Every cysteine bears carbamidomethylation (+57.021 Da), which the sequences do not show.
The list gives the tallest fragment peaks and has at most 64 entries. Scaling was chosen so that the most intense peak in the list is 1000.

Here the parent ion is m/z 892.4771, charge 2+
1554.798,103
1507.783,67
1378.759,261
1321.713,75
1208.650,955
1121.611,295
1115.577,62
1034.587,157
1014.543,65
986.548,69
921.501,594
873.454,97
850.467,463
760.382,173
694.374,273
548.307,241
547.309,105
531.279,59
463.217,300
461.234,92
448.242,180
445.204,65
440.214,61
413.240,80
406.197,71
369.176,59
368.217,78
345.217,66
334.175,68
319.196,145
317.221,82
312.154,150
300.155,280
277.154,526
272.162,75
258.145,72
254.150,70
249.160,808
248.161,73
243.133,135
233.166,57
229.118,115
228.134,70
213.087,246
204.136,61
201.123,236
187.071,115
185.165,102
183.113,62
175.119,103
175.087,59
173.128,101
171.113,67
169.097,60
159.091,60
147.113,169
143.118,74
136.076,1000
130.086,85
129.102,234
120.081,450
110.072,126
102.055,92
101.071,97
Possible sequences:
1) YLEGISSIAGVFVEATK, probability 99%
Modifications: none; Precursor error: -0.4 ppm; Matched intensity: 78%; Backbone bonds with an ion: 14 of 16; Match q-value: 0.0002; Species: Danio rerio; Neutral mass: 1782.940 Da
Fragment ions: 102.055 = E immonium, 120.081 = F immonium, 129.102 = y1-H2O, 130.086 = y1-NH3, 136.076 = Y immonium, 143.118 = int(GI-CO), 147.113 = y1, 171.113 = int(GI), 173.128 = int(IS-CO), 183.113 = int(IS-H2O), 187.071 = int(EG), 201.123 = int(IS), 228.134 = int(AGV), 229.118 = int(VE), 243.133 = int(LE), 248.161 = y2, 249.160 = a2, 254.150 = int(SIA-H2O), 258.145 = int(GIS), 272.162 = int(SIA), 277.154 = b2, 300.155 = int(LEG), 319.196 = y3, 406.197 = b3, 413.240 = int(LEGI), 445.204 = b4-H2O, 448.242 = y4, 463.217 = b4, 547.309 = y5, 694.374 = y6, 850.467 = y8, 921.501 = y9, 1034.587 = y10, 1121.611 = y11, 1208.650 = y12, 1378.759 = y14, 1507.783 = y15

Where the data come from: Material from Danio rerio was analysed. Recorded for this sample: material: larval heads. Peptides were produced with trypsin as the protease. The data come from Q Exactive. Where isotope peaks gave a fragment's charge, it was converted to its singly charged m/z.